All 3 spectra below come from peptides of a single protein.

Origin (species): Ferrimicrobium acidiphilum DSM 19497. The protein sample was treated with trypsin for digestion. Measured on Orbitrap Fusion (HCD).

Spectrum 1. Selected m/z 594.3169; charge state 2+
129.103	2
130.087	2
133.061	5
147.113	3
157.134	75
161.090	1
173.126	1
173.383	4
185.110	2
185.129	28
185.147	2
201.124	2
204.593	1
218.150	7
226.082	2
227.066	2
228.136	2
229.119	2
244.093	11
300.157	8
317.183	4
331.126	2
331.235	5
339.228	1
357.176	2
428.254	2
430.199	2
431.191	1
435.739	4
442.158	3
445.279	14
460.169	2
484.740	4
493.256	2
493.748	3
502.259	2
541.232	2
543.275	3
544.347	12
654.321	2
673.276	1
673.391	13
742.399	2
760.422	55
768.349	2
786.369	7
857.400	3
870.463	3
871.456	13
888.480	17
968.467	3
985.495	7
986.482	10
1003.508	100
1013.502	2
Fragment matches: 129.10 -> y1-H2O, 130.09 -> y1-NH3, 147.11 -> y1, 157.13 -> a2, 185.13 -> b2, 201.12 -> y2-NH3, 218.15 -> y2, 228.14 -> internal-NL, 229.12 -> internal-ID, 244.09 -> internal-DQ, 300.16 -> b3, 331.13 -> internal-DQS, 331.24 -> y3, 357.18 -> internal-IDQ, 428.25 -> y4-NH3, 435.74 -> y8-H2O^2, 445.28 -> y4, 460.17 -> internal-DQSE, 493.26 -> y9-H2O^2, 493.75 -> y9-NH3^2, 502.26 -> y9^2, 544.35 -> y5, 673.39 -> y6, 760.42 -> y7, 857.40 -> b8, 870.46 -> y8-H2O, 871.46 -> y8-NH3, 888.48 -> y8, 985.50 -> y9-H2O, 986.48 -> y9-NH3, 1003.51 -> y9
Best candidate: AIDQSEVNLAK
Confidence: confident, 99%

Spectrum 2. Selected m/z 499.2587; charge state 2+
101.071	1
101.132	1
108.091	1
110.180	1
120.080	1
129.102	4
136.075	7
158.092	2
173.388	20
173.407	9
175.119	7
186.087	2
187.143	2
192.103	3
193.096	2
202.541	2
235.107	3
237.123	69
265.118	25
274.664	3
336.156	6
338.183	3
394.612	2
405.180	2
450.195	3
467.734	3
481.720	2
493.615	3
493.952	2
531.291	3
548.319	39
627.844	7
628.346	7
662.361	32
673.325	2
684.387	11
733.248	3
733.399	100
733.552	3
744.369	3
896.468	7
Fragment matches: 136.08 -> imm. Y, 158.09 -> y1-NH3, 175.12 -> y1, 186.09 -> internal-AN, 235.11 -> internal-YA, 237.12 -> a2, 265.12 -> b2, 274.66 -> y4^2, 336.16 -> b3, 338.18 -> y2, 450.20 -> b4, 531.29 -> y4-NH3, 548.32 -> y4, 662.36 -> y5, 733.40 -> y6, 896.47 -> y7
Best candidate: TYANPLYR
Confidence: confident, 99%

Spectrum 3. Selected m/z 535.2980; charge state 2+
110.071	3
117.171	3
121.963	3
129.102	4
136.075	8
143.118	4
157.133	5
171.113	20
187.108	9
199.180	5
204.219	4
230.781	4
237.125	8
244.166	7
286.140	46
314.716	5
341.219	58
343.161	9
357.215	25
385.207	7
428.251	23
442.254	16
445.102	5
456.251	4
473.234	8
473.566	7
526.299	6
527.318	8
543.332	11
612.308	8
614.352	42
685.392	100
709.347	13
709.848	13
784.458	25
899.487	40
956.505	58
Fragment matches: 129.10 -> y1-H2O, 143.12 -> a2, 171.11 -> b2, 187.11 -> internal-SV, 244.17 -> y2, 286.14 -> b3, 341.22 -> y3, 343.16 -> internal-GDVA, 357.22 -> a4, 385.21 -> b4, 428.25 -> y4, 456.25 -> b5, 526.30 -> prec-H2O^2, 527.32 -> y5, 614.35 -> y6, 685.39 -> y7, 784.46 -> y8, 899.49 -> y9, 956.51 -> y10
Best candidate: LGDVASVSPPK
Confidence: confident, 99%

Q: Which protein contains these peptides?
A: Membrane protein YdfJ (ydfJ, A0A0D8FVR7).

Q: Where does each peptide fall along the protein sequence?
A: AIDQSEVNLAK (89-99), TYANPLYR (140-147), LGDVASVSPPK (447-457).

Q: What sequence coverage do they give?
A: 4% coverage, from 30 of 715 residues.